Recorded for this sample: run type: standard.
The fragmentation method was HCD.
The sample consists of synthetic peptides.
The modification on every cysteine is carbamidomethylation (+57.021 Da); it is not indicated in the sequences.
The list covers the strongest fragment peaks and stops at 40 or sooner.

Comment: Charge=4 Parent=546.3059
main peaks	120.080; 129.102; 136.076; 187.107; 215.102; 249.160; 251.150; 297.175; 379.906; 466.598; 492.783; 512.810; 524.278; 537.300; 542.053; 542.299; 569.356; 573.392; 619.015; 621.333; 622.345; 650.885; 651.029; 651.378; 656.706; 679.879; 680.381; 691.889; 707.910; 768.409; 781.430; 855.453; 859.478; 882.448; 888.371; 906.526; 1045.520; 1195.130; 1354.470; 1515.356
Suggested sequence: DVLHGVFNYLAKHDVLTLK (confidence 99%)
Elemental formula: C102H160N26O27
Error: -0.1 ppm
Observed mass: 2181.194 Da
Residues whose order the peaks leave open: D1-V2, G5-V6, A11-D14, V15-K19
Fragment ions: 656.706 [y17+++] | 187.107 [a2+] | 569.356 [y10++] | 136.076 [Y immonium] | 512.810 [y9++] | 621.333 [b6+] | 650.885 [y11++] | 542.053 [precursor-NH3++++] | 120.080 [F immonium] | 619.015 [y16+++] | 707.910 [y12++] | 129.102 [y1-H2O+] | 215.102 [b2+] | 542.299 [precursor-NH3++++ 13C] | 882.448 [b8+] | 492.783 [y17++++] | 1045.520 [b9+] | 859.478 [y15++] | 768.409 [b7+] | 573.392 [y5+] | 251.150 [internal LH] | 781.430 [y13++] | 379.906 [y10+++]